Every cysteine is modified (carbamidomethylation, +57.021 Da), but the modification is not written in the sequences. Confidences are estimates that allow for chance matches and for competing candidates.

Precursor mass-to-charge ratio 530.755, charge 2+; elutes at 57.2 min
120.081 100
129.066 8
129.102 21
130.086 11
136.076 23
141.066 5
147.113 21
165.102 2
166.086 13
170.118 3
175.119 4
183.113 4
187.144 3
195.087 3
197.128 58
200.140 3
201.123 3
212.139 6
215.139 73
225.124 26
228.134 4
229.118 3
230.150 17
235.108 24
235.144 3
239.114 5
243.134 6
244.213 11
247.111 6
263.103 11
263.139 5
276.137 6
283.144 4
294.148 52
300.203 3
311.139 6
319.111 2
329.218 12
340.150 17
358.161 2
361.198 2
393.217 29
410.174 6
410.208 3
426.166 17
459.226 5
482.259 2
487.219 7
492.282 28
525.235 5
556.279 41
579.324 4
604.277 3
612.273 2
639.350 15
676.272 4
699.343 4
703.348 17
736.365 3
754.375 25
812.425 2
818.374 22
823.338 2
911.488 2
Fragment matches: {"147.113": "y1 +K", "294.148": "y2 +M[Oxidation]", "393.217": "y3 +V", "556.279": "y4 +Y", "703.348": "y5 +F", "818.374": "y6 +D", "243.134": "b2 +EL", "358.161": "b3 +D", "129.102": "y1-H2O", "130.086": "y1-NH3", "230.150": "y2-CH4SO", "276.137": "y2-H2O", "329.218": "y3-CH4SO", "492.282": "y4-CH4SO", "639.350": "y5-CH4SO", "754.375": "y6-CH4SO", "225.124": "b2-H2O", "340.150": "b3-H2O", "487.219": "b4-H2O", "215.139": "a2", "201.123": "LD-CO internal", "229.118": "LD internal", "235.108": "DF-CO internal", "235.144": "YV-CO internal", "247.111": "VM[Oxidation] internal", "263.103": "DF internal", "263.139": "YV internal", "283.144": "FY-CO internal", "311.139": "FY internal", "410.174": "YVM[Oxidation] internal", "410.208": "FYV internal", "426.166": "DFY internal", "525.235": "DFYV internal", "120.081": "Imm-F", "136.076": "Imm-Y"}
Rank 1: ELDFYVM[Oxidation]K [confident]
Mods: oxidation on M7 | Chemical formula: C49H73N9O15S | Share of listed intensity explained: 79% | Bond coverage: 6 of 7 | Protein match: Nuclease domain containing protein (EHI_101240, C4M8B5) | Position in protein: 171-178 | Organism: Entamoeba histolytica | Residues whose order the peaks leave open: E1-L2

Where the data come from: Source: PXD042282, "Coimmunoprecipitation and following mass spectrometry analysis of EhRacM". The sample originates from Entamoeba histolytica HM-1:IMSS. Sample conditions: strain: HM-1:IMSS; material: trophozoites; genotype: HA-EhRacM overexpression; treatment: DSP crosslinking; medium: BIS medium; extract: anti-HA co-immunoprecipitation eluate. The peptides result from digestion with trypsin. Acquisition was done on Orbitrap Fusion Lumos.